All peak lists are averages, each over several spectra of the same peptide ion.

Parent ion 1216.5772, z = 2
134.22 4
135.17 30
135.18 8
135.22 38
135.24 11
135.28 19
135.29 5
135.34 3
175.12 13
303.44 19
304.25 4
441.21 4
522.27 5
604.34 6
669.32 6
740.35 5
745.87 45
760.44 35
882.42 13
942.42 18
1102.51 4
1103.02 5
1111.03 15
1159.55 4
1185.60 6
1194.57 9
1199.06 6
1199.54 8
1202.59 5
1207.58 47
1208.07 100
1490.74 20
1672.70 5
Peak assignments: 175.12 is y1 | 441.21 is b4 | 522.27 is b5-18 | 604.34 is y5 | 669.32 is b6 | 740.35 is b7 | 745.87 is y13(2+) | 760.44 is y6 | 882.42 is y16(2+) | 942.42 is b9 | 1102.51 is y20-17(2+) | 1103.02 is y20-17(2+) iso1 | 1111.03 is y20(2+) | 1159.55 is y21(2+) | 1185.60 is y10-17 | 1207.58 is prec-18(2+) | 1208.07 is prec-17(2+) | 1490.74 is y13 | 1672.70 is b16
Possible peptides:
  NPQTVEASDSSNPMVDRSTIQR - 0.90
Modifications: none
Molecular formula: C97H162N32O39S
Theoretical neutral mass: 2431.1398 Da
Explained intensity: 67%
Bonds covered: 9 of 21

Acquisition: The sample analysed here came from Escherichia coli. How were the ions fragmented? By HCD.